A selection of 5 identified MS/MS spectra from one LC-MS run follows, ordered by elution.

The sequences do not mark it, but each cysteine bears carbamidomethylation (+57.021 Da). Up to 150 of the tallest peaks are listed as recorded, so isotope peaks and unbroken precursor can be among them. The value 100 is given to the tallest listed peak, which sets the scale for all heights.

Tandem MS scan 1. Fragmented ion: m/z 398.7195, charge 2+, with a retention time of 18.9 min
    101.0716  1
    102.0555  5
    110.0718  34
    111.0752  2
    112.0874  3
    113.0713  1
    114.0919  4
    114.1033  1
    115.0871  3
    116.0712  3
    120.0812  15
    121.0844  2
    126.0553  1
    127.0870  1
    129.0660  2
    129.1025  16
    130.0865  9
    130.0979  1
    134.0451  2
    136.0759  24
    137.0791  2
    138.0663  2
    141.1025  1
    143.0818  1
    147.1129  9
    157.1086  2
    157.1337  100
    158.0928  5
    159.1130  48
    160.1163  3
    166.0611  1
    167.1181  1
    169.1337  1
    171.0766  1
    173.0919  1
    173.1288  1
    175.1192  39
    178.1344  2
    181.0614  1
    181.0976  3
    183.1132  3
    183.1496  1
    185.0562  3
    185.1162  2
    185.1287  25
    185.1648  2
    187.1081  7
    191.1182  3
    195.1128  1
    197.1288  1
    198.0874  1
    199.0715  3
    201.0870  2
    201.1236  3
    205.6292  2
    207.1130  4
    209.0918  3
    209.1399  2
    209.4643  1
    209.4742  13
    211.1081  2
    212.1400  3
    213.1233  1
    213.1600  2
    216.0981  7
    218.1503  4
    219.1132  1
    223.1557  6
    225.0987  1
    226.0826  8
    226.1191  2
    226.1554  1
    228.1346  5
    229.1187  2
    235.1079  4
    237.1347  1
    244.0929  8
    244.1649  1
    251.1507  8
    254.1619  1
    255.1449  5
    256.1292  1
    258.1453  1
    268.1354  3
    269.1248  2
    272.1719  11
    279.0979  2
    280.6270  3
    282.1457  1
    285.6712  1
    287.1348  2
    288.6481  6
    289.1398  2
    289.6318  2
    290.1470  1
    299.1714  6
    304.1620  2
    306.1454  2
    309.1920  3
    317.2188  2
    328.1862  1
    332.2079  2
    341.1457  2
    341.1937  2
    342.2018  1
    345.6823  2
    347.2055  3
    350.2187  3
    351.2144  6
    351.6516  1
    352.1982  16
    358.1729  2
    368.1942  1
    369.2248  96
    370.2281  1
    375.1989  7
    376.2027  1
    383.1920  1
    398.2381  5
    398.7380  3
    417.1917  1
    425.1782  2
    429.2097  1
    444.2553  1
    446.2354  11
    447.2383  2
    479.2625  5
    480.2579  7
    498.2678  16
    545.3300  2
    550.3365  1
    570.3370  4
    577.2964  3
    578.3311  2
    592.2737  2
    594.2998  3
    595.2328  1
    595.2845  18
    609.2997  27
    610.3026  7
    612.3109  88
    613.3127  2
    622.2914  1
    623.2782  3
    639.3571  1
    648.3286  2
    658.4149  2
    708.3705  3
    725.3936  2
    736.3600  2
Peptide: ALNEPPR
Probability: 0.99
Mods: none; Molecular formula: C34H57N11O11; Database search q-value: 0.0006; Precursor neutral mass: 795.424 Da; Order taken from the database: none
Identified fragments: 175.12: y1 +R, 272.17: y2 +P, 369.22: y3 +P, 498.27: y4 +E, 612.31: y5 +N, 725.39: y6 +L, 185.13: b2 +AL, 299.17: b3 +N, 157.11: y1-H2O, 158.09: y1-NH3, 254.16: y2-H2O, 255.14: y2-NH3, 351.21: y3-H2O, 352.20: y3-NH3, 480.26: y4-H2O, 594.30: y5-H2O, 595.28: y5-NH3, 708.37: y6-NH3, 167.12: b2-H2O, 282.15: b3-NH3, 157.13: a2, 195.11: int. PP, 216.10: int. NE-CO, 226.08: int. NE-H2O, 228.13: int. LN, 244.09: int. NE, 341.15: int. NEP, 102.06: imm E, 112.09: imm R-NH3, 370.23: y3 isotope, 613.31: y5 isotope

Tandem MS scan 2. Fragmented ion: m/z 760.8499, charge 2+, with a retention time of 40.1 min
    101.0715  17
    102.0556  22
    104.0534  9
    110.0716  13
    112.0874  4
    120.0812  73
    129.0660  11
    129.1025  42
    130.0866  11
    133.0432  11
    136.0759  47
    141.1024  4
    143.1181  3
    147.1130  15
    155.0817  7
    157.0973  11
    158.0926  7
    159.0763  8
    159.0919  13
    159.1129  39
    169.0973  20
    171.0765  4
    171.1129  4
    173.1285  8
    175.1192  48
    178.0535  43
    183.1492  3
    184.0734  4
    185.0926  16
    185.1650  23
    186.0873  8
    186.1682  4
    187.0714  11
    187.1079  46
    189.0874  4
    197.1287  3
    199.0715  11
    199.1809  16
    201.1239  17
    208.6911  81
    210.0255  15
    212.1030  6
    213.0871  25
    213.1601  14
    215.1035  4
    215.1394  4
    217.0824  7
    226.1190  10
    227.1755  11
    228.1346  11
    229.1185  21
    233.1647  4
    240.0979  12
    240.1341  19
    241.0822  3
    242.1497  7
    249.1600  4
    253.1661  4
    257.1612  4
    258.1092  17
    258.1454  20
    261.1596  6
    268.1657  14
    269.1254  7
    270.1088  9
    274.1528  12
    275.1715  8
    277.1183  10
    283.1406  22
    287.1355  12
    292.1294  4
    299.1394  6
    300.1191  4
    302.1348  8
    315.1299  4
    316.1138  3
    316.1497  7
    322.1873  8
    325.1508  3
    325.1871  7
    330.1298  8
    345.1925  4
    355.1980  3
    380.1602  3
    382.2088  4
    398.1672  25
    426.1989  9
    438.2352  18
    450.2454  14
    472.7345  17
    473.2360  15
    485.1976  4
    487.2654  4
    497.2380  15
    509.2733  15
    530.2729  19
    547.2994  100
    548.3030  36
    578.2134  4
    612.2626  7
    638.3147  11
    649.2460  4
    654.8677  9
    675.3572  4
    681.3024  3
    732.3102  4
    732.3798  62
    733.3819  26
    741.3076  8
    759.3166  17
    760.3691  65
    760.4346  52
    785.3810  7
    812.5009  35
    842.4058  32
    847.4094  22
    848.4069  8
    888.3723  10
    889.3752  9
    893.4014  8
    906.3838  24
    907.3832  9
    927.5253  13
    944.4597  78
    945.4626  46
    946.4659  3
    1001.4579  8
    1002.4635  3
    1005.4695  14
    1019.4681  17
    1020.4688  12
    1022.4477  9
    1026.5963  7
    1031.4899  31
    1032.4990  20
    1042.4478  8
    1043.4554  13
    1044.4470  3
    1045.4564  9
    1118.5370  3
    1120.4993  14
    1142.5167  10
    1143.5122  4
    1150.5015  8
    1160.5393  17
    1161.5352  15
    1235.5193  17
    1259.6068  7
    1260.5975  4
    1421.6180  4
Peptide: VSVDDYGFEAYQK
Probability: 0.99
Mods: none; Molecular formula: C69H97N15O24; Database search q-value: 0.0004; Precursor neutral mass: 1519.685 Da; Order taken from the database: none
Identified fragments: 147.11: y1 +K, 275.17: y2 +Q, 438.24: y3 +Y, 509.27: y4 +A, 638.31: y5 +E, 785.38: y6 +F, 842.41: y7 +G, 1005.47: y8 +Y, 1120.50: y9 +D, 1235.52: y10 +D, 1421.62: y12 +SV, 187.11: b2 +VS, 129.10: y1-H2O, 130.09: y1-NH3, 257.16: y2-H2O, 258.15: y2-NH3, 169.10: b2-H2O, 268.17: b3-H2O, 159.11: a2, 302.13: int. SVD, 330.13: int. VDD, 101.07: imm Q, 102.06: imm E, 120.08: imm F, 136.08: imm Y

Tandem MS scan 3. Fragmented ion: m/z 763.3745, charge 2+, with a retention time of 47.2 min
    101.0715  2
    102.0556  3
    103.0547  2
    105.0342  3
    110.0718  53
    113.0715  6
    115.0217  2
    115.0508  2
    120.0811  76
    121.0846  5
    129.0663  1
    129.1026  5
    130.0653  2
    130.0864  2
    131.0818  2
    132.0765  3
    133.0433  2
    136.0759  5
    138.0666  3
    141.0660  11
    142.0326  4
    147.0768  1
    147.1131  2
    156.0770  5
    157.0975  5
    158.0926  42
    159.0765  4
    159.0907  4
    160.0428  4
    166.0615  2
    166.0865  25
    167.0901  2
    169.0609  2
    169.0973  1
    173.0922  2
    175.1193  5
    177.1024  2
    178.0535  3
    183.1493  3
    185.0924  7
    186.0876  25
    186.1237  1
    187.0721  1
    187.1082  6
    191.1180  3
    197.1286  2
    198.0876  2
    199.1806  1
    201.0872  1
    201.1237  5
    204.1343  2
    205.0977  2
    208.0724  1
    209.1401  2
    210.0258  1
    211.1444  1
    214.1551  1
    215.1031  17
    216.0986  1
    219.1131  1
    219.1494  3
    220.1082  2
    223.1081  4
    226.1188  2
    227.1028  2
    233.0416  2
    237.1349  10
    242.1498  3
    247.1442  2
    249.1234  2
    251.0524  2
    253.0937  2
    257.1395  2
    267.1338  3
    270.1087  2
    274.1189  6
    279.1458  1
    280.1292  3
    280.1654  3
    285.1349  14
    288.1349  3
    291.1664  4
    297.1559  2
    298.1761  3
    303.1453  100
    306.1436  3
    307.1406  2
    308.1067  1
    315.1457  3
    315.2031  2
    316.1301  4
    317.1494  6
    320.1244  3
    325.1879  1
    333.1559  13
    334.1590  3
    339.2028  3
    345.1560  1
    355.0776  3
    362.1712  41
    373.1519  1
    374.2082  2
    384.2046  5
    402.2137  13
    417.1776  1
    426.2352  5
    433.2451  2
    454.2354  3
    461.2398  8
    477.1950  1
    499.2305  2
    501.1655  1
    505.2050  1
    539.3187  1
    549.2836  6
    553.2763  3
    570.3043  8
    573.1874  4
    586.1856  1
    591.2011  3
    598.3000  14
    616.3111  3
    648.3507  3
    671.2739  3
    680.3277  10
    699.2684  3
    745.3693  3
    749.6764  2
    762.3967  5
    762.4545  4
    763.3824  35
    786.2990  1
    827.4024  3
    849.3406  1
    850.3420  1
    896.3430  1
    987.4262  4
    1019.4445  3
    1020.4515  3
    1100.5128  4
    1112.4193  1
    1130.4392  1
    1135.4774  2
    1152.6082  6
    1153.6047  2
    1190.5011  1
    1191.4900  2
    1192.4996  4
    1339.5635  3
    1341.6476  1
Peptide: SPLQICFPEYSGK
Probability: 0.99
Mods: only the fixed ones; Molecular formula: C69H104N16O21S; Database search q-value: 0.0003; Precursor neutral mass: 1524.734 Da; Order taken from the database: S1-P2, P8-E9
Identified fragments: 147.11: y1 +K, 204.13: y2 +G, 291.17: y3 +S, 454.24: y4 +Y, 680.33: y6 +PE, 827.40: y7 +F, 987.43: y8 +C, 1100.51: y9 +I, 1341.65: y11 +LQ, 185.09: b2 +SP, 298.18: b3 +L, 426.24: b4 +Q, 539.32: b5 +I, 129.10: y1-H2O, 130.09: y1-NH3, 186.12: y2-H2O, 187.11: y2-NH3, 280.17: b3-H2O, 157.10: a2, 101.07: imm Q, 102.06: imm E, 120.08: imm F, 133.04: imm C(cam), 136.08: imm Y, 121.08: imm F isotope

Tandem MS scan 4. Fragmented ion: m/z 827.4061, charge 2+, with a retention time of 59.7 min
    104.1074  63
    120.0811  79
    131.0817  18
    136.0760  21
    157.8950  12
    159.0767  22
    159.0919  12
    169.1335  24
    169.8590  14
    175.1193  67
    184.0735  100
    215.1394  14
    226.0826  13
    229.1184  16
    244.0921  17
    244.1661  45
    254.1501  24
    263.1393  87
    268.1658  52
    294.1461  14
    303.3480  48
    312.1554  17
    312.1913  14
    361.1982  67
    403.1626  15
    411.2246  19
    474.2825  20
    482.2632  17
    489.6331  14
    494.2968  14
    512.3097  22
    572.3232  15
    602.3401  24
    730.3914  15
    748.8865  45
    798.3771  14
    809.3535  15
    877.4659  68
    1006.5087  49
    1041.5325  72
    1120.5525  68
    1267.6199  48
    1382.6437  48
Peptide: GTIDFNEFQQLWR
Probability: 0.99
Mods: none; Molecular formula: C76H108N20O22; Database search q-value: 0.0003; Precursor neutral mass: 1652.798 Da; Order taken from the database: G1-T2
Identified fragments: 175.12: y1 +R, 361.20: y2 +W, 474.28: y3 +L, 602.34: y4 +Q, 730.39: y5 +Q, 877.47: y6 +F, 1006.51: y7 +E, 1120.55: y8 +N, 1267.62: y9 +F, 1382.64: y10 +D, 159.08: b2 +GT, 254.15: b3-H2O, 131.08: a2, 244.17: a3, 215.14: int. TI, 226.08: int. NE-H2O, 229.12: int. ID, 244.09: int. NE, 120.08: imm F, 159.09: imm W

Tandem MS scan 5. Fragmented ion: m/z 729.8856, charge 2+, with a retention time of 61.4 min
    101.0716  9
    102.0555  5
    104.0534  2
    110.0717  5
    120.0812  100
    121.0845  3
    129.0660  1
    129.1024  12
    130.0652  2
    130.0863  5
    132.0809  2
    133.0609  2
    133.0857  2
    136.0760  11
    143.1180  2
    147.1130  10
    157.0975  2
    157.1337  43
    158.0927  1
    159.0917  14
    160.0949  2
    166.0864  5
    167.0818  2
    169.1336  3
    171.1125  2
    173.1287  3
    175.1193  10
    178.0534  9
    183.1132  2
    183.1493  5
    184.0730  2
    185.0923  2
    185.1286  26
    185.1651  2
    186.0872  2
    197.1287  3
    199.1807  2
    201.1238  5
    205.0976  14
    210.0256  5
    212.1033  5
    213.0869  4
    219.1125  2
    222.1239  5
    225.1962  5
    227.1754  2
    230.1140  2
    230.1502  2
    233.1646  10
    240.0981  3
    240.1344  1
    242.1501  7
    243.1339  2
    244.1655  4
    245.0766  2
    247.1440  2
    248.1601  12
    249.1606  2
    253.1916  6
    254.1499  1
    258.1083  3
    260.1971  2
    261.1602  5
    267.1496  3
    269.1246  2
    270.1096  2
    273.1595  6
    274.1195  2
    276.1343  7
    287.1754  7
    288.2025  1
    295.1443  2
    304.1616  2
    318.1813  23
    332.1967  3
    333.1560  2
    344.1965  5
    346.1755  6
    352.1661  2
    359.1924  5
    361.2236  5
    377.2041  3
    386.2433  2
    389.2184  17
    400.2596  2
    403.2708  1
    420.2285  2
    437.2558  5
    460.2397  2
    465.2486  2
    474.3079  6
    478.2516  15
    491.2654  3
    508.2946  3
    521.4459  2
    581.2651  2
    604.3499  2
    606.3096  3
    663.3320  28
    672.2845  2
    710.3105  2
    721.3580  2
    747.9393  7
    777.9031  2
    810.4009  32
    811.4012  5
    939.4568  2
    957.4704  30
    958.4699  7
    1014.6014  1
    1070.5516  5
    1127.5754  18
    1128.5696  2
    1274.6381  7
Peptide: ALFGLFFGQTETK
Probability: 0.99
Mods: none; Molecular formula: C70H103N15O19; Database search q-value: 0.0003; Precursor neutral mass: 1457.757 Da; Order taken from the database: A1-L2
Identified fragments: 147.11: y1 +K, 248.16: y2 +T, 377.20: y3 +E, 478.25: y4 +T, 606.31: y5 +Q, 663.33: y6 +G, 810.40: y7 +F, 957.47: y8 +F, 1070.55: y9 +L, 1127.58: y10 +G, 1274.64: y11 +F, 185.13: b2 +AL, 332.20: b3 +F, 389.22: b4 +G, 129.10: y1-H2O, 130.09: y1-NH3, 230.15: y2-H2O, 359.19: y3-H2O, 460.24: y4-H2O, 939.46: y8-H2O, 157.13: a2, 361.22: a4, 143.12: int. GL-CO, 158.09: int. GQ-CO, 171.11: int. GL, 186.09: int. GQ, 205.10: int. FG, 212.10: int. QT-H2O, 230.11: int. QT, 233.16: int. LF-CO, 261.16: int. LF, 267.15: int. FF-CO, 295.14: int. FF, 318.18: int. LFG, 333.16: int. FGQ, 352.17: int. FFG, 465.25: int. FGLF, 101.07: imm Q, 102.06: imm E, 120.08: imm F, 121.08: imm F isotope, 249.16: y2 isotope, 811.40: y7 isotope, 958.47: y8 isotope, 1128.57: y10 isotope

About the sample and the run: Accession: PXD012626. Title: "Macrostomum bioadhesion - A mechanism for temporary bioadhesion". Taxonomy: Macrostomum lignano. The study identifies the proteins behind temporary adhesion in the flatworm Macrostomum lignano. Adhesive footprints from intact and tail-amputated worms, deglycosylated tail tissue, and lectin PNA pull-downs with blocked-lectin controls were analysed by LC-MS/MS after digestion with different proteases. Sample details: strain: DV1; material: tail tissue; extract: deglycosylated. Enzyme: trypsin. MS/MS on Q Exactive, fragmentation by HCD.